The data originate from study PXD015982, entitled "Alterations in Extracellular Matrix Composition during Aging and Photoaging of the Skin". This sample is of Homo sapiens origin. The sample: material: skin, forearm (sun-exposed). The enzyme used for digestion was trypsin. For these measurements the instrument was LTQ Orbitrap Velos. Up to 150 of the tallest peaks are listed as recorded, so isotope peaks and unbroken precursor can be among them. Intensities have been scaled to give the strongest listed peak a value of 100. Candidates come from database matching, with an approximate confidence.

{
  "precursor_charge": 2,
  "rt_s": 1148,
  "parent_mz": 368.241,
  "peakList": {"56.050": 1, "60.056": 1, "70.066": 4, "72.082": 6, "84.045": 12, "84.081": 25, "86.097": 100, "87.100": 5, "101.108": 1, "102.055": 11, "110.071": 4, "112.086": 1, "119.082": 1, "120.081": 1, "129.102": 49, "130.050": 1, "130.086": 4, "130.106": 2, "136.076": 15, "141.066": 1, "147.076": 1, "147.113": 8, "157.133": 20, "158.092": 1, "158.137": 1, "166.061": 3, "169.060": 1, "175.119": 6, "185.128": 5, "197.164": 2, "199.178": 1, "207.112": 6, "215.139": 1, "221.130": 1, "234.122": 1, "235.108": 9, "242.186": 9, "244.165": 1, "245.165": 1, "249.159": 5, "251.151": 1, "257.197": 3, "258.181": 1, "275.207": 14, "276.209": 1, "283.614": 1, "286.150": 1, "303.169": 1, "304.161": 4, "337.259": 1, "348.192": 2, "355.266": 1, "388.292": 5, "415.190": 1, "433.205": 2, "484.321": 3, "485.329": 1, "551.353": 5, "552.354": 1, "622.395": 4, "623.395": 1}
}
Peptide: LAPIPPK (0.85); alternatively something else (0.15)
Mods: none | Chemical formula: C36H62N8O8 | Theoretical neutral mass: 734.4691 Da | Intensity explained: 63% | Backbone bonds with an ion: 4 of 6 | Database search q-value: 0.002 | From protein: Rho GTPase-activating protein 44 (ARHGAP44, Q17R89) | Taxon: Homo sapiens | Neutral mass: 734.467 Da | Order not shown by the fragments: P3-P5
Labelled peaks:
70.07: Imm-P
84.08: Imm-K-NH3
86.10: Imm-L/I
87.10: Imm-L/I isotope
101.11: Imm-K
129.10: y1-H2O
130.09: y1-NH3
130.11: y1-H2O isotope
147.11: y1
157.13: a2
158.14: a2 isotope
185.13: b2
244.17: y2
551.35: y5
552.35: y5 isotope
622.40: y6
623.40: y6 isotope